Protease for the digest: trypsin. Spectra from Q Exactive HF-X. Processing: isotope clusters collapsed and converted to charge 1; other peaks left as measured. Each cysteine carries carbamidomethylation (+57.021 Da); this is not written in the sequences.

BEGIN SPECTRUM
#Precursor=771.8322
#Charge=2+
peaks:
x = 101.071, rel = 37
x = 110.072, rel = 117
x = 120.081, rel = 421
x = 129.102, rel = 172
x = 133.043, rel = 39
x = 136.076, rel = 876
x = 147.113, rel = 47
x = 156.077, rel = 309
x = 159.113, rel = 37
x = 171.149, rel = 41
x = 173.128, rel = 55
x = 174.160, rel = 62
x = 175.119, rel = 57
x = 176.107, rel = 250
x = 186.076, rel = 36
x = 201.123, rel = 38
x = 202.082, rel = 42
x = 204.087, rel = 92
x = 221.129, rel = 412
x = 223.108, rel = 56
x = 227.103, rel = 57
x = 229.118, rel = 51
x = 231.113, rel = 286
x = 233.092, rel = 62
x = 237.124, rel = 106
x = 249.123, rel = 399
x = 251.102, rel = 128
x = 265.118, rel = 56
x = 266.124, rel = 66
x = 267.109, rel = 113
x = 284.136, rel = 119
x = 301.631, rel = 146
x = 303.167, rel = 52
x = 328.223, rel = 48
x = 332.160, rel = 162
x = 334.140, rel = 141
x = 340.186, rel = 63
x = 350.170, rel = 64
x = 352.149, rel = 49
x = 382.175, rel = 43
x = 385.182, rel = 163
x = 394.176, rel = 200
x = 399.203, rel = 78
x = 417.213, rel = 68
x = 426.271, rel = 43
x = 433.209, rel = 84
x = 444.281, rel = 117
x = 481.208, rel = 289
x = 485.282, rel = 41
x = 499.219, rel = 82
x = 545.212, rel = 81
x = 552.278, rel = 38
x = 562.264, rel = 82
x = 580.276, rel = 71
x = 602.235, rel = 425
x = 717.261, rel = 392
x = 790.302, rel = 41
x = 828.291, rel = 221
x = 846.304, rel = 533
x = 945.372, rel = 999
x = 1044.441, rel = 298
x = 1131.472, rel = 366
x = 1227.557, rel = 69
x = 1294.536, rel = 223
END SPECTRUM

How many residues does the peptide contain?
13 residues in total.

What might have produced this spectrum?
FTYSVVEDGCTQH
Match probability: 99%
Other possibilities: none

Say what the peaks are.
101.071 imm Q; 110.072 imm H; 120.081 imm F; 133.043 imm C(cam); 136.076 imm Y; 156.077 y(1); 201.123 internal VE-CO; 221.129 a(2); 223.108 internal YS-CO; 229.118 internal VE; 231.113 b(2)-H2O; 233.092 internal YS-H2O; 237.124 internal TY-CO; 249.123 b(2); 251.102 internal YS; 265.118 internal TY; 266.124 y(2)-H2O; 267.109 y(2)-NH3; 284.136 y(2); 332.160 internal YSV-H2O; 334.140 internal TYS-H2O; 350.170 internal YSV; 352.149 internal TYS; 385.182 y(3); 394.176 b(3)-H2O; 481.208 b(4)-H2O; 499.219 b(4); 545.212 y(4); 580.276 b(5)-H2O; 602.235 y(5); 717.261 y(6); 828.291 y(7)-H2O; 846.304 y(7); 945.372 y(8); 1044.441 y(9); 1131.472 y(10); 1294.536 y(11)

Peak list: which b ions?
b2 and b4.

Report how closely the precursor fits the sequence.
The theoretical m/z is 771.8301, which gives an error of +2.7 ppm.

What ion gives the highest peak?
m/z 945.372 represents y(8), namely the last 8 residues (VEDGCTQH), charge 1+.

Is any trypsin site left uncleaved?
None were missed.